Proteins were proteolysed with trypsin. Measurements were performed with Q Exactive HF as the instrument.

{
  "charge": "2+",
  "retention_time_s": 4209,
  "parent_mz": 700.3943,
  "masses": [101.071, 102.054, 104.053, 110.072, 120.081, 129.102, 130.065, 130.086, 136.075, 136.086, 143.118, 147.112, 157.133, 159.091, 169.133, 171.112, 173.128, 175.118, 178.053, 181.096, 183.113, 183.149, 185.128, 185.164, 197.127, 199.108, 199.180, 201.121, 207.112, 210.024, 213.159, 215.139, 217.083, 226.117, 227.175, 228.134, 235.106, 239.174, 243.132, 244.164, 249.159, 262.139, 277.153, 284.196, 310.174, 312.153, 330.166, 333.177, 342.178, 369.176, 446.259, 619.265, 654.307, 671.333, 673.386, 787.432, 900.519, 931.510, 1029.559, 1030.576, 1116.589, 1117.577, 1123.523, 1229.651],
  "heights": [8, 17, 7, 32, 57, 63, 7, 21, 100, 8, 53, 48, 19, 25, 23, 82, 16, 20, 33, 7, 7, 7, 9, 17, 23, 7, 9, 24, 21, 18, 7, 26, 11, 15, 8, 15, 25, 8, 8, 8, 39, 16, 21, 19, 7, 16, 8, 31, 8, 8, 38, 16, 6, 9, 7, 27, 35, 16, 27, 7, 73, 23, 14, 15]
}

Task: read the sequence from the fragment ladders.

The precursor at m/z 700.3943, charge 2+, has a neutral mass of 1398.774 Da.

Reading from the C-terminal end, the y series starts at water plus a proton (19.018):
y1 147.112: +128.094 = K
y2 262.139: +115.027 = D
y3 333.177: +71.038 = A
y4 446.259: +113.082 = L/I
y6 673.386: +227.127 = possibly A + R, or L/I + N, or Q + V
y7 787.432: +114.046 = N
y8 900.519: +113.087 = L/I
y9 1029.559: +129.040 = E
y10 1116.589: +87.030 = S
Beyond the last y ion, up to the whole peptide (MH+): 283.19 = a gap of unknown composition

b series, reading in from the N-terminus, initial value a proton (1.007):
b2 171.112: +170.105 = possibly A + V, or G + L/I
b3 284.196: +113.084 = L/I

So far the sequence reads [170.105 Da]LSELN[227.127 Da]LADK, with masses in place of the unread parts. L is written for L/I.

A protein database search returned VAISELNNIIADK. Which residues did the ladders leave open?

170.105 Da is VA, whose residues add up to 170.106.
227.127 Da is NI, whose residues add up to 227.127.
Whole peptide: calculated 1398.772 Da, measured 1398.774.

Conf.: very strong
Assigned peaks:
- Imm-E, 102.054
- y1-H2O, 129.102
- y1-NH3, 130.086
- a2, 143.118
- y1, 147.112
- b2, 171.112
- y2, 262.139
- b3, 284.196
- internal ISE-H2O, 312.153
- internal ISE, 330.166
- y3, 333.177
- internal LNN, 342.178
- y4, 446.259
- y6, 673.386
- y7, 787.432
- y8, 900.519
- y9, 1029.559
- y10, 1116.589